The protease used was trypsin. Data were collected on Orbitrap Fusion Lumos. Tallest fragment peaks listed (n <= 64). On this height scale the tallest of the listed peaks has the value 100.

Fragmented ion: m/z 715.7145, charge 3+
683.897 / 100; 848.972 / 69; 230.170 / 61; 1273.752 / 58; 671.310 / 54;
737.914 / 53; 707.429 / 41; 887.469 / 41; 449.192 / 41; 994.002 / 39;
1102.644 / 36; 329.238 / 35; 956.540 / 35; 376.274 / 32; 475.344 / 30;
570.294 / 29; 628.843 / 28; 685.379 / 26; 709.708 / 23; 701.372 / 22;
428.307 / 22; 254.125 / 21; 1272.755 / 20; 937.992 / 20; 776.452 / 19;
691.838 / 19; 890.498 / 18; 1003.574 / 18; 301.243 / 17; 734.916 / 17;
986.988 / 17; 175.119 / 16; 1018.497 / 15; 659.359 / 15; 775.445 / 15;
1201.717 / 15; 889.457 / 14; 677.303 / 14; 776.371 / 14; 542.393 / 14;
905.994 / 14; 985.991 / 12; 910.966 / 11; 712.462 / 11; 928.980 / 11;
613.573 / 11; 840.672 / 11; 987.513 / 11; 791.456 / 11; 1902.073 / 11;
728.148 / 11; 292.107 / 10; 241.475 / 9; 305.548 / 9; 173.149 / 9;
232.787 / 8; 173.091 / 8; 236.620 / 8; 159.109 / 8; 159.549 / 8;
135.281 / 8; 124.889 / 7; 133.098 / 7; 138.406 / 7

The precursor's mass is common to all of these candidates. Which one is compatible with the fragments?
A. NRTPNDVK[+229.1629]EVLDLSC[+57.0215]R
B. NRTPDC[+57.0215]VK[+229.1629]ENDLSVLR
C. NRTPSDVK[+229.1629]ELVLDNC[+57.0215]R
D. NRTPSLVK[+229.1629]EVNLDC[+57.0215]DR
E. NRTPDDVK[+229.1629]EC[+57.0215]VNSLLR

It's C: NRTPSDVK[+229.1629]ELVLDNC[+57.0215]R.

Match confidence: 99%
Peak assignments:
| m/z | ion |
|---|---|
| 175.119 | y1 |
| 449.192 | y3 |
| 677.303 | y5 |
| 776.371 | y6 |
| 889.457 | y7 |
| 1018.497 | y8 |
| 737.914 | y10++ |
| 887.469 | y13++ |
| 937.992 | y14++ |
| 671.310 | b6 |
| 628.843 | b9++ |
| 685.379 | b10++ |
| 734.916 | b11++ |
| 791.456 | b12++ |
| 848.972 | b13++ |
| 905.994 | b14++ |
| 928.980 | y14-H2O++ |
| 254.125 | b2-NH3 |
| 709.708 | precursor-H2O+++ |
| 230.170 | cleaved tag |